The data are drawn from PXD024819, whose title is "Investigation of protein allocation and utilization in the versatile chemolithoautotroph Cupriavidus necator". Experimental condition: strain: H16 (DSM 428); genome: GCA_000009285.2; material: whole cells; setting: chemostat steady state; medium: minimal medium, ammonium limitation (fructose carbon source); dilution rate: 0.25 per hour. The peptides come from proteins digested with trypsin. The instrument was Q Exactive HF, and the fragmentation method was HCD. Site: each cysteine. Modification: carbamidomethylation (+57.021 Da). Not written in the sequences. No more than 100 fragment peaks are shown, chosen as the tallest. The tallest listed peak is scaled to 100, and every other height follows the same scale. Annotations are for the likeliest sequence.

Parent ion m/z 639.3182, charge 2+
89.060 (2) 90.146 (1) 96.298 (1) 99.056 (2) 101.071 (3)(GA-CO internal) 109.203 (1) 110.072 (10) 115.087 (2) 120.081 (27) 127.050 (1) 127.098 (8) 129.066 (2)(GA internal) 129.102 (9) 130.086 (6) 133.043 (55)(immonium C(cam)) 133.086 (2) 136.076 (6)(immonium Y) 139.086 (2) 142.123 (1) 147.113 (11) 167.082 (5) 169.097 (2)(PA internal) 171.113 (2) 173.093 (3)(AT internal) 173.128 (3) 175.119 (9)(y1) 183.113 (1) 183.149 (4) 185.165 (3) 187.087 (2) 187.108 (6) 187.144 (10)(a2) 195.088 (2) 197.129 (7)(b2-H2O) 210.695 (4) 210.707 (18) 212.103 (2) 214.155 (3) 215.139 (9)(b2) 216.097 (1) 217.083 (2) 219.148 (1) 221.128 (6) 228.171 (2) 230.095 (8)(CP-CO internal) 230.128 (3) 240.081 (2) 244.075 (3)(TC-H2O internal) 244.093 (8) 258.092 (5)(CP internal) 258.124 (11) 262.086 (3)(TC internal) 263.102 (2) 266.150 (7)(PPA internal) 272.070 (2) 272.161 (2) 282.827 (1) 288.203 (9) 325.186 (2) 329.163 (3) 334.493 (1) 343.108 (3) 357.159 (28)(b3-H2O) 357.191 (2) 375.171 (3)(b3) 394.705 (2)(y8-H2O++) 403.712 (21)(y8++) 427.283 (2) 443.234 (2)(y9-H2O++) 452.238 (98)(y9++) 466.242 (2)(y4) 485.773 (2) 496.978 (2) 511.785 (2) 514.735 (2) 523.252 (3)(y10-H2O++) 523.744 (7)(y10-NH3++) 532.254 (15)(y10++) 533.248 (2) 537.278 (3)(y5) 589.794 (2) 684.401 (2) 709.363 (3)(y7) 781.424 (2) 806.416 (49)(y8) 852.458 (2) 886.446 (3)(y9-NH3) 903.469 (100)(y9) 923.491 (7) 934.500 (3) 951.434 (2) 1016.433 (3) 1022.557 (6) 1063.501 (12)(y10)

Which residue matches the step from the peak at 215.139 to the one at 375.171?
It works out to 160.032, which fits cysteine (C) with carbamidomethylation (residue mass 160.031).

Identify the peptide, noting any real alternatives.
1) LTCPPATAYGAR (very strong)

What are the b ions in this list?
b2 and b3.